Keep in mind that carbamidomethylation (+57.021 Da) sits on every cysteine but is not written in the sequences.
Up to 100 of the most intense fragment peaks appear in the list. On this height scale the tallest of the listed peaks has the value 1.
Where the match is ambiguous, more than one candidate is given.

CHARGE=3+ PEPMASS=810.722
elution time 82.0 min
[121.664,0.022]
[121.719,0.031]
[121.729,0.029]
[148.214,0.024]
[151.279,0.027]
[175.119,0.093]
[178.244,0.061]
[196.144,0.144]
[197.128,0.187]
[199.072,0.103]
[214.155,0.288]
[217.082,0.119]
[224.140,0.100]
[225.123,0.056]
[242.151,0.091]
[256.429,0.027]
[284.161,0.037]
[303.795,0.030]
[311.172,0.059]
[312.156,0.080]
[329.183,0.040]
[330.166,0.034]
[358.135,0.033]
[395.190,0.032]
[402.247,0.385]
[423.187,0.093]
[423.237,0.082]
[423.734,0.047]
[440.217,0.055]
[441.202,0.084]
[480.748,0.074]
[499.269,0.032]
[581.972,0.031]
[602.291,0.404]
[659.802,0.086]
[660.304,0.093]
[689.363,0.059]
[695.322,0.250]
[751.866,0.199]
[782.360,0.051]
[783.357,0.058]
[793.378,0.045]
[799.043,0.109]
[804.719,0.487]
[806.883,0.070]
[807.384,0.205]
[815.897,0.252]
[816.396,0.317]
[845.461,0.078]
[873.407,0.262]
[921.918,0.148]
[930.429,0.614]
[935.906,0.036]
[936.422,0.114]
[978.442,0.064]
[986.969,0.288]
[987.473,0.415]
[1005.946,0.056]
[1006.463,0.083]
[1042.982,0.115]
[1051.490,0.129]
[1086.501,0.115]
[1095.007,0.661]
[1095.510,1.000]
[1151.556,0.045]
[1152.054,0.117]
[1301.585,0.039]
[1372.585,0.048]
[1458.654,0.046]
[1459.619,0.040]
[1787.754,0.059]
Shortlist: {"QLSELNDQLADNEDRTADVQR": "secure, 99%"}
Mods: none
Monoisotopic mass: 2429.1419 Da
Intensity explained: 85%
Protein: Myosin-4 (unc-54, P02566)
Position in protein: 927-947
Precursor neutral mass: 2429.144 Da
Order taken from the database: N12-E13, A17-D18, V19-Q20
Identified fragments:
- y1, 175.119
- y3, 402.247
- y6, 689.363
- y7, 845.461
- y7++, 423.237
- y8++, 480.748
- y10++, 602.291
- y11++, 659.802
- y12++, 695.322
- y13++, 751.866
- y14++, 815.897
- y15++, 873.407
- y16++, 930.429
- y17++, 986.969
- y18++, 1051.490
- y19++, 1095.007
- y20++, 1151.556
- b2, 242.151
- b3, 329.183
- b16++, 921.918
- y4-H2O, 499.269
- y11-NH3, 1301.585
- y14-H2O++, 806.883
- y14-NH3++, 807.384
- y18-NH3++, 1042.982
- y19-NH3++, 1086.501
- b2-H2O, 224.140
- b2-NH3, 225.123
- b3-H2O, 311.172
- b3-NH3, 312.156
- b4-H2O, 440.217
- b4-NH3, 441.202
- b7-H2O, 782.360
- b7-NH3, 783.357
- b18-H2O++, 1005.946
- a2, 214.155
- p-H2O+++, 804.719
- internal SE-H2O, 199.072
- internal SE, 217.082
- internal LSE, 330.166
- internal NDQ, 358.135
- y11++ isotope, 660.304
- y14++ isotope, 816.396
- y17++ isotope, 987.473
- y19++ isotope, 1095.510
- y20++ isotope, 1152.054

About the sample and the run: Taxon: Caenorhabditis elegans. The sample: material: whole body; genotype: wild type; treatment: Escherichia coli OP50 (control); time: 12 h post L4 (young adult); medium: peptone-free medium plates. Proteolytic enzyme: trypsin. Fragmentation was carried out by HCD, with Orbitrap Fusion Lumos as the instrument.